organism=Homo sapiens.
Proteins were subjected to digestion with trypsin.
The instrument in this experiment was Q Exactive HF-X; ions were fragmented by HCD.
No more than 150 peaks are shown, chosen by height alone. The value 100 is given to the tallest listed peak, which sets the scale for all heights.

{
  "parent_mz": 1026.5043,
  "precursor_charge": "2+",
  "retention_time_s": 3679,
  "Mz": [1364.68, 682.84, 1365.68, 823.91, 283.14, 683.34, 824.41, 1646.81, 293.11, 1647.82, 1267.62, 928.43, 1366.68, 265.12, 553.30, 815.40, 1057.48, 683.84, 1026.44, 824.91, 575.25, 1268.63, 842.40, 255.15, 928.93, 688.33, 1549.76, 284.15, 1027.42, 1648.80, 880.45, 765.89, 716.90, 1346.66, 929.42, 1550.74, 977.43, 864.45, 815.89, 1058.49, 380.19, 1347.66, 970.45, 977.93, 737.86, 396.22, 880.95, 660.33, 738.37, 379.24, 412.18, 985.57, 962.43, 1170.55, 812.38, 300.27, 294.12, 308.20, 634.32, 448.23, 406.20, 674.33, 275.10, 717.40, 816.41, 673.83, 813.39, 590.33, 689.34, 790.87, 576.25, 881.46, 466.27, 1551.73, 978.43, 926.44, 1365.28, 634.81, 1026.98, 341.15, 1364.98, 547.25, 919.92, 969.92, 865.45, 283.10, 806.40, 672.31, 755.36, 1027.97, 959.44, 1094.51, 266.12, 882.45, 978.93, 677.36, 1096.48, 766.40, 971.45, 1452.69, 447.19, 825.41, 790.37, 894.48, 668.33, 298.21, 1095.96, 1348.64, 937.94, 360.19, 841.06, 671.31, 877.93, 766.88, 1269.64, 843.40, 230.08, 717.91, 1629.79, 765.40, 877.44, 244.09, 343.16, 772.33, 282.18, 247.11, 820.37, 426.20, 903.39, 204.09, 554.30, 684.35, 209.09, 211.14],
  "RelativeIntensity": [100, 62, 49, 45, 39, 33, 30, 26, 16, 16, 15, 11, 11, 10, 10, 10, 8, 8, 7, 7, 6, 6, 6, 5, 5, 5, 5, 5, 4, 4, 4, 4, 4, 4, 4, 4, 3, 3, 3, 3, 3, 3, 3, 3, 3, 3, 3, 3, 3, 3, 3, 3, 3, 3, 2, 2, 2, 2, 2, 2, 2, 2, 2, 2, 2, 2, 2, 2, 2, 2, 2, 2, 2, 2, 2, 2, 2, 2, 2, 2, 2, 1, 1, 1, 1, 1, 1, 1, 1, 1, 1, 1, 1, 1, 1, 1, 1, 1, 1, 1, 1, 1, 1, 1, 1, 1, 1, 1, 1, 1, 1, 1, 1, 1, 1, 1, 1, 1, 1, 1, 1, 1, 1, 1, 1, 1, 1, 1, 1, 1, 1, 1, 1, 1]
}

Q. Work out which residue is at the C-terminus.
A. Arginine, R.

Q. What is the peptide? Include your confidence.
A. {"EYIPGQPPLSQSSDSSPTR(+6)": "very strong, 99%"}

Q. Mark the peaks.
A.
mz,ion
211.14,int(IP)
265.12,a2
266.12,a2 isotope
275.10,b2-H2O
283.14,int(PGQ)
284.15,int(PGQ) isotope
293.11,b2
294.12,b2 isotope
308.20,int(PPL)
379.24,y3
380.19,int(PGQP)
396.22,int(IPGQ)
406.20,b3
466.27,y4
553.30,y5
590.33,int(PGQPPL)
634.32,y12++
660.33,a6
668.33,y6
671.31,b6-NH3
673.83,y13-H2O++
674.33,y13-NH3++
682.84,y13++
683.34,y13++ isotope
683.84,y13++ 2nd isotope
688.33,b6
689.34,b6 isotope
737.86,y14-H2O++
738.37,y14-H2O++ isotope
755.36,y7
815.40,y16-NH3++
815.89,y16-NH3++ isotope
823.91,y16++
824.41,y16++ isotope
824.91,y16++ 2nd isotope
825.41,y16++ 3rd isotope
842.40,y8
843.40,y8 isotope
880.45,y17++
880.95,y17++ isotope
881.46,y17++ 2nd isotope
970.45,y9
971.45,y9 isotope
1057.48,y10
1058.49,y10 isotope
1267.62,y12
1268.63,y12 isotope
1269.64,y12 2nd isotope
1346.66,y13-H2O
1347.66,y13-H2O isotope
1364.68,y13
1365.68,y13 isotope
1366.68,y13 2nd isotope
1549.76,y15
1629.79,y16-NH3
1646.81,y16
1647.82,y16 isotope

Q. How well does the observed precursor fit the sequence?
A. Theory gives m/z 1026.5024; the error is then +1.8 ppm.